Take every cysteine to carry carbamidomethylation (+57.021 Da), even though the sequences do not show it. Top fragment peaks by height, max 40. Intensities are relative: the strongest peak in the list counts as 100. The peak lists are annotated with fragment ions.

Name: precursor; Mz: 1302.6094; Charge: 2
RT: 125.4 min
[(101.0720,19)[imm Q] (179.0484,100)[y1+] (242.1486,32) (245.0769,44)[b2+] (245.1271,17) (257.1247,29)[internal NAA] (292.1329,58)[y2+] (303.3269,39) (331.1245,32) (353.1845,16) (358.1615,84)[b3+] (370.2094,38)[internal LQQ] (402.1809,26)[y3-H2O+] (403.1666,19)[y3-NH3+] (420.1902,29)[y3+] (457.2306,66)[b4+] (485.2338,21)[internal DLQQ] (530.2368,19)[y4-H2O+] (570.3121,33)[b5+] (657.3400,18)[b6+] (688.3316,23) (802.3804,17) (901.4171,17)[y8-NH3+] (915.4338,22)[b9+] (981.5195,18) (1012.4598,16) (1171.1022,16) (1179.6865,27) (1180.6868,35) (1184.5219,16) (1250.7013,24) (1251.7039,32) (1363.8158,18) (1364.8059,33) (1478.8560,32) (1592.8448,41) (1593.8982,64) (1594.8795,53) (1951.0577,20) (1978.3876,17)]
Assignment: DEIVLSGNSVEDVSQNAADLQQIC
Chance of being right: 0.90
Elemental formula: C106H174N30O44S | Calculated monoisotopic mass: 2603.2021 Da | Intensity explained: 50% | Cleavages seen: 9 of 23 | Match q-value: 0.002 | Order taken from the database: D1-E2, G7-S9, V10-Q21

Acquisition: The protease here was trypsin. Fragmentation by HCD.